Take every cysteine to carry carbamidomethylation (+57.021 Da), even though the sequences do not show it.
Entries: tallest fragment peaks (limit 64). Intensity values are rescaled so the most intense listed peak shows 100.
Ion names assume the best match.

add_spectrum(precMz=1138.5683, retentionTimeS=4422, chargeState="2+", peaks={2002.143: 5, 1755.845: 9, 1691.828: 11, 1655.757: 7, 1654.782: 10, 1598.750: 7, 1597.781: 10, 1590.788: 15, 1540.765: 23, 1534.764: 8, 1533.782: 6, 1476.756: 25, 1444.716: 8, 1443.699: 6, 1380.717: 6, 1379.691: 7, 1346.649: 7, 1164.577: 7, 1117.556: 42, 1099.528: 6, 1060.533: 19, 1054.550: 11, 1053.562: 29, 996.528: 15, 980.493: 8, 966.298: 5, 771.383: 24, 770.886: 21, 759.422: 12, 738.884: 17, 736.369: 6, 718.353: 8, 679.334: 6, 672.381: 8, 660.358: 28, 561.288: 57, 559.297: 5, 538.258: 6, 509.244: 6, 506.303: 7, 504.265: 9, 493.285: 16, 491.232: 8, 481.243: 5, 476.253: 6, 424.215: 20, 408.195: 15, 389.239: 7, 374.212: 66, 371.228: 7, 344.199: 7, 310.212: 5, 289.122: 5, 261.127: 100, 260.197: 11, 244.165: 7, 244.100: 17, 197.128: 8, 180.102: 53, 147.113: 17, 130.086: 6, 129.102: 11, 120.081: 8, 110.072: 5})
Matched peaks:
y1 +K: 147.113
y2 +L: 260.197
y3 +E: 389.239
y4 +D: 504.265
y5 +G: 561.288
y6 +V: 660.358
y7 +V: 759.422
y10 +PGM[+15.9949]: 1060.533
y11 +G: 1117.556
y13 +TQ: 1346.649
y14 +P: 1443.699
y15 +P: 1540.765
y15 2+: 770.886
y16 +G: 1597.781
y18 +TG: 1755.845
b2 +IM[+15.9949]: 261.127
b3 +L: 374.212
b7: 736.369
y1-H2O: 129.102
y1-NH3: 130.086
y3-H2O: 371.228
y10-CH4SO: 996.528
y11-CH4SO: 1053.562
y15-CH4SO 2+: 738.884
y16-CH4SO: 1533.782
b2-CH4SO: 197.128
b3-CH4SO: 310.212
b7-H2O: 718.353
internal M[+15.9949]LF: 408.195
internal PPTQ: 424.215
internal PPTQG: 481.243
internal M[+15.9949]LFT: 509.244
internal PTQGPG: 538.258
imm(F): 120.081
y15 2+ isotope: 771.383
Peptide call: IM[+15.9949]LFTGGPPTQGPGM[+15.9949]VVGDELK
Confidence: confident
PTMs: oxidation on M2 and oxidation on M15; Molecular formula: C100H162N24O32S2; Monoisotopic mass: 2275.1228 Da; Precursor error: -0.3 ppm; Explained intensity: 69%; Bonds covered: 16 of 21; Protein match: Protein transport protein Sec23B (SEC23B, Q15437); Protein positions: 288-309; Measured neutral mass: 2275.122 Da

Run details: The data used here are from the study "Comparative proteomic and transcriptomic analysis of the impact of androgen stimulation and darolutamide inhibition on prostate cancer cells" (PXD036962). The biological source of the sample is Homo sapiens. Experimental condition: strain: VCaP; material: prostate cancer cell line. Digestion of the proteins employed trypsin. Recorded with HCD fragmentation (instrument: Q Exactive Plus).